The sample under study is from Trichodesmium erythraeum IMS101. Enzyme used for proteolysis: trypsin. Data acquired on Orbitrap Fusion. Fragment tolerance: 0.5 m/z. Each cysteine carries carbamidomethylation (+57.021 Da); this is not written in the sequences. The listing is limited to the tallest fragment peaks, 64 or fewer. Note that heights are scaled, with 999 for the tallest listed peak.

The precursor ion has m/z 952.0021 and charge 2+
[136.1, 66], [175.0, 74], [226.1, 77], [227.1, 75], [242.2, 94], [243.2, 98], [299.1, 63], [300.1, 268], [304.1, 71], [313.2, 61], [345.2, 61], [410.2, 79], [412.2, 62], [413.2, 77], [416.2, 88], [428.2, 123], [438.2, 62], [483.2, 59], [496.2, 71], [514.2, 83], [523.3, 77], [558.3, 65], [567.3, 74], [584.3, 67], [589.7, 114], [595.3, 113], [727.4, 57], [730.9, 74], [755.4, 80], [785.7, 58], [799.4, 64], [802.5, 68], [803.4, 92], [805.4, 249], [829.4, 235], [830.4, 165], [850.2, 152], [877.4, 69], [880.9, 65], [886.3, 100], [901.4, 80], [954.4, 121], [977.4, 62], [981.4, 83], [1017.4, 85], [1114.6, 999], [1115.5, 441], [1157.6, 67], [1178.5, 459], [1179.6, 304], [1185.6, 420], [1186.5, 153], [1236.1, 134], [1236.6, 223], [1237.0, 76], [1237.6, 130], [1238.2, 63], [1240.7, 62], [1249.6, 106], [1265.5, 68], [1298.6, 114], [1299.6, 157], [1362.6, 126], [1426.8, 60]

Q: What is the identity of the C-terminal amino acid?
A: Arginine (R)

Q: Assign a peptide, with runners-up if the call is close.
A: LEGLQLAPM[+15.9949]EPISYVAR (prob. 99%)

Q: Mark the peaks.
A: 136.1 [Imm-Y], 175.0 [y1], 226.1 [b2-NH3], 243.2 [b2], 300.1 [b3], 345.2 [y3], 413.2 [b4], 523.3 [b5-H2O], 589.7 [y10++], 595.3 [y5], 802.5 [y14++], 805.4 [y7], 1178.5 [y10], 1179.6 [y10 isotope], 1249.6 [y11], 1362.6 [y12]